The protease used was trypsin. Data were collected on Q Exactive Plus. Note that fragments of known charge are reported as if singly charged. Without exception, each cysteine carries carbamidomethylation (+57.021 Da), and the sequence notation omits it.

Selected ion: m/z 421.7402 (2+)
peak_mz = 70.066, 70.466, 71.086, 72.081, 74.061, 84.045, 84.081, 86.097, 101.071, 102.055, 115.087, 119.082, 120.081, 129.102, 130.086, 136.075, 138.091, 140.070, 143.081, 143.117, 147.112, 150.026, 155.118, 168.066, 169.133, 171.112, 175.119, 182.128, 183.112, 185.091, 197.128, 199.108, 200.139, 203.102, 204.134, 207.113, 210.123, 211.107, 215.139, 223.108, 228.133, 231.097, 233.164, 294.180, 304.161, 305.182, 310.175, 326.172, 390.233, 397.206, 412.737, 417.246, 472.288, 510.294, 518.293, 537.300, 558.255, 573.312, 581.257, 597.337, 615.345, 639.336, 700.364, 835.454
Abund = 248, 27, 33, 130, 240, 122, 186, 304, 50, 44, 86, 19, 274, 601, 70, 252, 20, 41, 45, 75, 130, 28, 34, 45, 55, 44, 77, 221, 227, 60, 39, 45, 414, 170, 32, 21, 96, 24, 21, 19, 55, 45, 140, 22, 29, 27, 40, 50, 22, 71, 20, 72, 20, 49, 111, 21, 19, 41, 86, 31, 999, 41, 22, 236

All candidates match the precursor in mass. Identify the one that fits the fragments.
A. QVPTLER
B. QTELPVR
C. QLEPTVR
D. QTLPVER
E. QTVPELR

Candidate A. Matches among the b and y ions: 6 for A, 1 for B, 2 for C, 2 for D and 2 for E.

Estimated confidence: high, 98%
Fragment annotation:
70.07,P immonium
72.08,V immonium
74.06,T immonium
84.05,E-H2O immonium
86.10,L/I immonium
101.07,a1
102.06,E immonium
175.12,y1
200.14,a2
210.12,b2-H2O
211.11,b2-NH3
228.13,b2
304.16,y2
412.74,precursor-H2O²⁺
417.25,y3
518.29,y4
597.34,y5-H2O
615.35,y5